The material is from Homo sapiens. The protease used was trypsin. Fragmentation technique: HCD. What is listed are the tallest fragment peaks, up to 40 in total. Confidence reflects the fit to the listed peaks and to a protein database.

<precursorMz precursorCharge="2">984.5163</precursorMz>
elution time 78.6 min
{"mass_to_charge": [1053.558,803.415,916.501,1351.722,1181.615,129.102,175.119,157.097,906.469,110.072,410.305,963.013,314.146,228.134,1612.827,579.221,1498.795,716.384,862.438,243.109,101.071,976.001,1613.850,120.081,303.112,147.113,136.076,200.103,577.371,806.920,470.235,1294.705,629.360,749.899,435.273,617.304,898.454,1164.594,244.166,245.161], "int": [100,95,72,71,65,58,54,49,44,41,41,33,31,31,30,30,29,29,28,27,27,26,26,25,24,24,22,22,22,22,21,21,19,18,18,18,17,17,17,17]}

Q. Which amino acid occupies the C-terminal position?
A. That is arginine (R).

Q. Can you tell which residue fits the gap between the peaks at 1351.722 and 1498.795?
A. Between the peaks lies a gap of 147.073, matching phenylalanine (F), for which the residue mass is 147.068.

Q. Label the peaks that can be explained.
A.
mz,ion
1053.558,y9+
803.415,y7+
916.501,y8+
1351.722,y12+
1181.615,y10+
129.102,a1+
175.119,y1+
157.097,b1+
906.469,y16++
110.072,H immonium
314.146,internal AQN
228.134,b2+
1612.827,y14+
1498.795,y13+
716.384,y6+
862.438,y15-NH3++
243.109,internal QN
101.071,Q immonium
976.001,parent-NH3++
120.081,F immonium
200.103,internal AQ
806.920,y14++
470.235,b4+
1294.705,y11+
749.899,y13++
435.273,y3+
617.304,b5+
1164.594,y10-NH3+

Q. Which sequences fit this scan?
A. {"[Carbamyl]-IAQNFGLQHLSSGHFLR": "confident"}

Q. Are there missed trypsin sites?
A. No missed sites.

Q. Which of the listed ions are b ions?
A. b1, b2, b4 and b5.